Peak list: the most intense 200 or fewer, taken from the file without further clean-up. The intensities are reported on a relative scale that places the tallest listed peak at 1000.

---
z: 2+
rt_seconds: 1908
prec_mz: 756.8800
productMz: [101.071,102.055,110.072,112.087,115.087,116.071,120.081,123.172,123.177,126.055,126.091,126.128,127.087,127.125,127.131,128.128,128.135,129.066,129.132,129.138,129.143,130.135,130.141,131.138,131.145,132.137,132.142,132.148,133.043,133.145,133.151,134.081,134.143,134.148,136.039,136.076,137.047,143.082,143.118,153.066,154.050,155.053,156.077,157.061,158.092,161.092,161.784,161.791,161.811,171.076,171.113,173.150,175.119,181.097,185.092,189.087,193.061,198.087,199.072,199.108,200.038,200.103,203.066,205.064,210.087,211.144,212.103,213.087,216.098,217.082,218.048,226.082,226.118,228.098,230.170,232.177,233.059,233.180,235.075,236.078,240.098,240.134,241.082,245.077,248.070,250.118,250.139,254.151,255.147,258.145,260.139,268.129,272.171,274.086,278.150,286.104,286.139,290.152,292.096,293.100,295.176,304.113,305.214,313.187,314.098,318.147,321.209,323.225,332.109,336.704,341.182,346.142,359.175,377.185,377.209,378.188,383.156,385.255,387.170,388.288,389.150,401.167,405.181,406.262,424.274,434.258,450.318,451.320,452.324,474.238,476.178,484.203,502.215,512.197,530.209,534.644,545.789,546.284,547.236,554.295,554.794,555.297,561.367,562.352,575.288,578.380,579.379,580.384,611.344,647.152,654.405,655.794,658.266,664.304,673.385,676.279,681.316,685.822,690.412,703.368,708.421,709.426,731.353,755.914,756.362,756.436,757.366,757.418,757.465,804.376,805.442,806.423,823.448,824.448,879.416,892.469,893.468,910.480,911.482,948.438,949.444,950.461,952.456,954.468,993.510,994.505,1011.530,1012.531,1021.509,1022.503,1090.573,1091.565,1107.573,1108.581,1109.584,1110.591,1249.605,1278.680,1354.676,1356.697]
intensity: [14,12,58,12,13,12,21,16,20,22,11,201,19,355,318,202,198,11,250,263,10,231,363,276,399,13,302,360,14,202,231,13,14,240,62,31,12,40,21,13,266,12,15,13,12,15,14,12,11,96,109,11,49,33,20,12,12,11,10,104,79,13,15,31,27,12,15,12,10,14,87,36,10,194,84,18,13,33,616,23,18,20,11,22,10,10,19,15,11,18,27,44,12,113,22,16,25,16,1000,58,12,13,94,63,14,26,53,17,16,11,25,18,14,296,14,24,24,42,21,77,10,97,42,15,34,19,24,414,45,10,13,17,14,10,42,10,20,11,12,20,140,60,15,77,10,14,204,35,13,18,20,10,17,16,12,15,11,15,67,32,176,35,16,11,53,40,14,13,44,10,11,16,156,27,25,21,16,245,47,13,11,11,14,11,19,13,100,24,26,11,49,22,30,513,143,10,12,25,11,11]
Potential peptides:
1. SM(+15.99)GLPTSDEQK(+304.21) [secure, 99%]
Modifications: oxidation on M2 and a TMTpro tag on K11
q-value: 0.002
Protein: Nuclear migration protein nudC (NUDC, Q9Y266)
Position in protein: 298-308
Organism: Homo sapiens
Observed mass: 1511.745 Da
Stretches of unproven order: S1-M2
Fragment assignments: immonium Q (101.07), immonium E (102.06), reporter (126.13), reporter (127.13), reporter (127.13), reporter (128.13), reporter (128.14), reporter (129.13), reporter (129.14), reporter (129.14), reporter (130.14), reporter (130.14), reporter (131.14), reporter (131.15), reporter (132.14), reporter (132.14), reporter (132.15), reporter (133.15), reporter (133.15), reporter (134.14), reporter (134.15), int(GL-CO) (143.12), int(TS-CO) (161.09), b2-CH4SO (171.08), int(GL) (171.11), int(PT-H2O) (181.10), int(TS) (189.09), int(PT) (199.11), int(SD) (203.07), int(M(+15.99)G) (205.06), int(LP) (211.14), int(DE-CO) (217.08), b3-CH4SO (228.10), b2 (235.08), b2 M+1 (236.08), int(DE) (245.08), int(PTS-H2O) (268.13), b3-H2O (274.09), int(TSD-H2O) (286.10), int(PTS) (286.14), b3 (292.10), b3 M+1 (293.10), int(TSD) (304.11), intact tag (305.21), int(SDE-H2O) (314.10), int(M(+15.99)GL) (318.15), int(SDE) (332.11), b4-CH4SO (341.18), a4 (377.19), a4 M+1 (378.19), b4-H2O (387.17), int(PTSD) (401.17), b4 (405.18), y1 (451.32), y1 M+1 (452.32), int(PTSDE) (530.21), y7-H2O++ (545.79), y7-NH3++ (546.28), y7++ (554.79), y7++ M+1 (555.30), y2-H2O (561.37), y2-NH3 (562.35), y2 (579.38), y2 M+1 (580.38), int(PTSDEQ) (658.27), y3-H2O (690.41), y3 (708.42), y3 M+1 (709.43), y4-H2O (805.44), y4-NH3 (806.42), y4 (823.45), y4 M+1 (824.45), y5-H2O (892.47), y5-H2O M+1 (893.47), y5 (910.48), y5 M+1 (911.48), y6-H2O (993.51), y6-H2O M+1 (994.51), y6 (1011.53), y6 M+1 (1012.53), y7-H2O (1090.57), y7 (1108.58), y7 M+1 (1109.58), y7 M+2 (1110.59), y9 (1278.68)

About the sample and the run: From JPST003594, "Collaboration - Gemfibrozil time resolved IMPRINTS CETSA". The sample was taken from Homo sapiens. Sample details: strain: PC3; fraction: 18. Protease for the digest: trypsin. Instrument: Q Exactive, HCD.